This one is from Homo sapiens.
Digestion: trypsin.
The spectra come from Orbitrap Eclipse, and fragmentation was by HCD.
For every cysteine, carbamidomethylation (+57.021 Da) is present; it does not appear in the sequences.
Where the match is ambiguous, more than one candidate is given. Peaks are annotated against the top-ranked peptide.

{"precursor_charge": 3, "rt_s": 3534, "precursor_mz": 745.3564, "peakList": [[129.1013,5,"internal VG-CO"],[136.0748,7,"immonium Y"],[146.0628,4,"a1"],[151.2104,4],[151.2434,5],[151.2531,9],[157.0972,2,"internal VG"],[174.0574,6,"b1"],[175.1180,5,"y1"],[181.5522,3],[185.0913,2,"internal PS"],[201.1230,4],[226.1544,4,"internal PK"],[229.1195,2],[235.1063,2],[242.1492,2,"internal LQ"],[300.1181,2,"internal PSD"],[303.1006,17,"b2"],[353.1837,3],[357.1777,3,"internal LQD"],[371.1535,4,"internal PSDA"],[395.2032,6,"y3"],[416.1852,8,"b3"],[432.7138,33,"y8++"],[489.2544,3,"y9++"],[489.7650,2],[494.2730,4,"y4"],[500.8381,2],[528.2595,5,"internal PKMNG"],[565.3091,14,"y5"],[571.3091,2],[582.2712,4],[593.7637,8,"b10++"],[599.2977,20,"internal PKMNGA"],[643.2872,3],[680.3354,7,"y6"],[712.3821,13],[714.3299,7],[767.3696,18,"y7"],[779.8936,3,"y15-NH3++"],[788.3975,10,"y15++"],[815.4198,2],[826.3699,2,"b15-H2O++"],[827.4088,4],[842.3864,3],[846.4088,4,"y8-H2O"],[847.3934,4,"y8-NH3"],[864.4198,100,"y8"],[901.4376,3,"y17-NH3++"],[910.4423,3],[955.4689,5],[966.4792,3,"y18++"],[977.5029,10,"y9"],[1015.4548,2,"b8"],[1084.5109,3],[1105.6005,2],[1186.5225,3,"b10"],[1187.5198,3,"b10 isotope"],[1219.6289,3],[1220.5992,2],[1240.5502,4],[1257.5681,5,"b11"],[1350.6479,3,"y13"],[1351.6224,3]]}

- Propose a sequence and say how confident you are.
  [Acetyl]-MELQDPKMNGALPSDAVGYR
Probability: 99%

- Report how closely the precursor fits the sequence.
  Theory gives m/z 745.3575; the error is then -1.5 ppm.

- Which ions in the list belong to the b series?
  b1, b2, b3, b8, b10 and b11.

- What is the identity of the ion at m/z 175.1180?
  m/z 175.1180, ion y1, the last residue (R), charge 1+.